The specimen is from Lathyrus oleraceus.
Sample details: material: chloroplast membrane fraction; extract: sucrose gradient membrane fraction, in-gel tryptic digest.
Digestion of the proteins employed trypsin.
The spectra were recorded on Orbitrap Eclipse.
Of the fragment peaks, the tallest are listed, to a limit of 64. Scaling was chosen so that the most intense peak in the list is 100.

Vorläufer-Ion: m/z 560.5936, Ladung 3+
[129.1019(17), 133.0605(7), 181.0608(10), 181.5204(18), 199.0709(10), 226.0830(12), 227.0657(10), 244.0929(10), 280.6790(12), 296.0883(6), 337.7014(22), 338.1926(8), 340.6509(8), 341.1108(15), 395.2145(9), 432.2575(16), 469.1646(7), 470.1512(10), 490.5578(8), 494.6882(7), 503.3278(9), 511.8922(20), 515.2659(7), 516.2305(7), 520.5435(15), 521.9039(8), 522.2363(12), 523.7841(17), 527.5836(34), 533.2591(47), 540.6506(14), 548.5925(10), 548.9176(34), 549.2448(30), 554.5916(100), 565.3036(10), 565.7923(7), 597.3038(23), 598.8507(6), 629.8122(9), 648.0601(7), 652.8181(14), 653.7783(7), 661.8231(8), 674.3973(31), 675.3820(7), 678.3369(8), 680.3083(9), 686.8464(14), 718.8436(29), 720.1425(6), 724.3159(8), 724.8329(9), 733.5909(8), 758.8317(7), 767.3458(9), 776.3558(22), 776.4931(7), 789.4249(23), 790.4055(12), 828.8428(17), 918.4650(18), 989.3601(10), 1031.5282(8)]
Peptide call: QDNEM(ox)KEDNGSIRK
Estimated confidence: near certain, 99%
Alternative assignments: none
Calculated monoisotopic mass: 1678.7581 Da | Precursor error: +0.5 ppm | Explained intensity: 49% | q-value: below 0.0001 | From protein: AB hydrolase-1 domain-containing protein (KIW84_052192, A0A9D4WPN5) | Taxon: Pisum sativum
Peak assignments: 129.10 (y1-H2O+), 226.08 (b2-H2O+), 227.07 (b2-NH3+), 244.09 (b2+), 280.68 (y5++), 337.70 (y6++), 341.11 (b3-NH3+), 395.21 (y7++), 469.16 (b4-H2O+), 470.15 (b4-NH3+), 494.69 (b8-H2O++), 503.33 (y4+), 515.27 (y9-NH3++), 523.78 (y9++), 554.59 (p-H2O+++), 565.30 (y10-CH4SO++), 597.30 (y10++), 652.82 (y11-H2O++), 661.82 (y11++), 674.40 (y6+), 686.85 (y12-CH4SO++), 718.84 (y12++), 776.36 (y13++), 789.42 (y7+), 918.47 (y8+), 989.36 (b8-NH3+)